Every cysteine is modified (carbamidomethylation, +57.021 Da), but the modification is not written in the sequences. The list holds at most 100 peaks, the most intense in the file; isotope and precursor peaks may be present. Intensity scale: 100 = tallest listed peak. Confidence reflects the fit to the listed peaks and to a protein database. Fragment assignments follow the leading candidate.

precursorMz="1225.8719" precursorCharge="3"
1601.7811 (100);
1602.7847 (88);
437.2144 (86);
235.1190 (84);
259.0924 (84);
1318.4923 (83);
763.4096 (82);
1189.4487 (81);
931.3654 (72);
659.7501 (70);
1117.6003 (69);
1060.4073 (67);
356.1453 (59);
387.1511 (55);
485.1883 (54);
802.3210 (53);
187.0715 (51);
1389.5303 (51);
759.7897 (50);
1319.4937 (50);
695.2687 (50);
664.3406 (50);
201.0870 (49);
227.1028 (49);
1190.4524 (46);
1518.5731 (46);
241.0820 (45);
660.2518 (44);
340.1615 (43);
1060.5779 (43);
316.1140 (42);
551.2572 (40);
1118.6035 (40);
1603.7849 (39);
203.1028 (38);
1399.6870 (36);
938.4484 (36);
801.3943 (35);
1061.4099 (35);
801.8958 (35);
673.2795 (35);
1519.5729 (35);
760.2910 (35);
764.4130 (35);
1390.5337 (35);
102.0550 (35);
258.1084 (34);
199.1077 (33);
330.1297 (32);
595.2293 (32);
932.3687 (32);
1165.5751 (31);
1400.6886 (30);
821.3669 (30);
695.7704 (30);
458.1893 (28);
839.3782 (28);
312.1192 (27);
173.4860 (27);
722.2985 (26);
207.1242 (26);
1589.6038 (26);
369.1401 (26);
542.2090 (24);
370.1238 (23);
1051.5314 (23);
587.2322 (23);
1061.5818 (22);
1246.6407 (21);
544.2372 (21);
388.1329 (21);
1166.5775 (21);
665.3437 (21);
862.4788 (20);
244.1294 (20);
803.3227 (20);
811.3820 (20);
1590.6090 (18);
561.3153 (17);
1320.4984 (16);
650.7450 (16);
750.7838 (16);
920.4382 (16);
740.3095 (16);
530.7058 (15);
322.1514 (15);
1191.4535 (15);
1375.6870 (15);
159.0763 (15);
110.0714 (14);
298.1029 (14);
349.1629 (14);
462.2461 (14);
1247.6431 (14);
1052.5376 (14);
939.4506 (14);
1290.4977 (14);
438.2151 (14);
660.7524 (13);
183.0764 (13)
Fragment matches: y2 +PS at 203.1028 | y3 +H at 340.1615 | y4 +P at 437.2144 | y5 +N at 551.2572 | y6 +L at 664.3406 | y7 +V at 763.4096 | y8 +V at 862.4788 | y10 +PT at 1060.5779 | y11 +G at 1117.6003 | y12 +E at 1246.6407 | y13 +E at 1375.6870 | y15 +PE at 1601.7811 | y15²⁺ at 801.3943 | b4 at 544.2372 | b5 +E at 673.2795 | b6 +E at 802.3210 | b7 +E at 931.3654 | b8 +E at 1060.4073 | b8²⁺ at 530.7058 | b9 +E at 1189.4487 | b9²⁺ at 595.2293 | b10 +E at 1318.4923 | b10²⁺ at 659.7501 | b11 +A at 1389.5303 | b11²⁺ at 695.2687 | b12 +E at 1518.5731 | b12²⁺ at 759.7897 | b13 +A at 1589.6038 | y3-H2O at 322.1514 | b10-H2O²⁺ at 650.7450 | b12-H2O²⁺ at 750.7838 | a10 at 1290.4977 | internal-GE-CO at 159.0763 | internal-EA-H2O at 183.0764 | internal-GE at 187.0715 | internal-PT at 199.1077 | internal-EA at 201.0870 | internal-PH-CO at 207.1242 | internal-PE at 227.1028 | internal-PH at 235.1190 | internal-EE-H2O at 241.0820 | internal-EAG at 258.1084 | internal-EE at 259.0924 | internal-GEE-H2O at 298.1029 | internal-EEA-H2O at 312.1192 | internal-GEE at 316.1140 | internal-EEA at 330.1297 | internal-NPH at 349.1629 | internal-PEE at 356.1453 | internal-EEE-H2O at 370.1238 | internal-EAGE at 387.1511 | internal-EEE at 388.1329 | internal-LNPH at 462.2461 | internal-PEEE at 485.1883 | internal-PEEEG at 542.2090 | immonium E at 102.0550 | immonium H at 110.0714 | y4+i at 438.2151 | b10²⁺+i at 660.2518 | b10²⁺+2i at 660.7524 | y6+i at 665.3437 | b11²⁺+i at 695.7704 | b12²⁺+i at 760.2910 | y7+i at 764.4130 | y15²⁺+i at 801.8958 | b6+i at 803.3227 | b7+i at 932.3687 | b8+i at 1061.4099 | y10+i at 1061.5818 | y11+i at 1118.6035 | b9+i at 1190.4524 | b9+2i at 1191.4535 | y12+i at 1247.6431 | b10+i at 1319.4937 | b10+2i at 1320.4984 | b11+i at 1390.5337 | b12+i at 1519.5729 | b13+i at 1590.6090 | y15+i at 1602.7847 | y15+2i at 1603.7849
Likeliest peptide: REEEEEEEEEAEAGEEAVPEEEGPTVVLNPHPS (99%)
Modified residues: none
Chemical formula: C152H231N39O67
Matched intensity: 87%
Backbone bonds with an ion: 22 of 32
From protein: Chromogranin-A (CHGA, P10645)
Position in protein: 227-259
Specificity: one end was not made by the enzyme

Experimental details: Source species: Homo sapiens. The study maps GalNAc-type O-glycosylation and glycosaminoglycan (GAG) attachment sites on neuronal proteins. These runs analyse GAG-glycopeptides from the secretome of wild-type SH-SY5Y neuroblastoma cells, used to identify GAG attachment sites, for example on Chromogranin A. Sample conditions: strain: SH-SY5Y; material: conditioned culture medium (secretome); genotype: wild type; medium: serum-free RPMI. The peptides result from digestion with trypsin. Instrument = Orbitrap Fusion; fragmentation = HCD.